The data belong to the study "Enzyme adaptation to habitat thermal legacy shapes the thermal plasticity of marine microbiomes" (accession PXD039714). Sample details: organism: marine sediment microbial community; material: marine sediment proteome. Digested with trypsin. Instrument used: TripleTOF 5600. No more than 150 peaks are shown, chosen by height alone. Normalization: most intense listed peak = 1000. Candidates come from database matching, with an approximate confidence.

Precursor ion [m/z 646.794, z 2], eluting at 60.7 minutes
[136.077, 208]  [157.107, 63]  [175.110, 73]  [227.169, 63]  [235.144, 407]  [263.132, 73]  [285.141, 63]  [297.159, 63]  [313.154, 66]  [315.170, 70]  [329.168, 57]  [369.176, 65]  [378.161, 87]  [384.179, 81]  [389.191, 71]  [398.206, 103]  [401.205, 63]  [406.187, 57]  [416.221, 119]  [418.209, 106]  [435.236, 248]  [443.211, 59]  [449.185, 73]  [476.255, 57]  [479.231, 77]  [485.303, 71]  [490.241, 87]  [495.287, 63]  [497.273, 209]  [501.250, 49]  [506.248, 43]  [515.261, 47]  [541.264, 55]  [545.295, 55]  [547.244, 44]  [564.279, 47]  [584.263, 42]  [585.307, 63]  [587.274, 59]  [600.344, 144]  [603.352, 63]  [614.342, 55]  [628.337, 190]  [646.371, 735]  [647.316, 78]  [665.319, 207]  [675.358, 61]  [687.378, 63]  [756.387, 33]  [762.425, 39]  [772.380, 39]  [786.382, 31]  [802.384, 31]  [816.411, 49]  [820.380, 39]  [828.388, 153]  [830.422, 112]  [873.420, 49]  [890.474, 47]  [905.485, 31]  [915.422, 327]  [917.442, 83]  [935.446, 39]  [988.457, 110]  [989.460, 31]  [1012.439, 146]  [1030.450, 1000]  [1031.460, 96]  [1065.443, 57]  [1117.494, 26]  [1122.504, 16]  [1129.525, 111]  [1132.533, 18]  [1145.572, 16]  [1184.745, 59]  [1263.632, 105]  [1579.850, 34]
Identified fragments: 136.08 [imm. Y] | 157.11 [y1-H2O] | 235.14 [a2] | 378.16 [b3] | 406.19 [y6-NH3++] | 418.21 [y3-NH3] | 435.24 [y3] | 564.28 [y4] | 665.32 [y5] | 828.39 [y6] | 915.42 [y7] | 1012.44 [y8-H2O] | 1030.45 [y8] | 1031.46 [y8 13C] | 1129.53 [y9]
Sequence: YVDSYTEPYR (prob. 99%)
Modifications: none; Share of listed intensity explained: 41%; Bonds covered: 7 of 9; Neutral mass: 1291.573 Da; Order taken from the database: P8-R10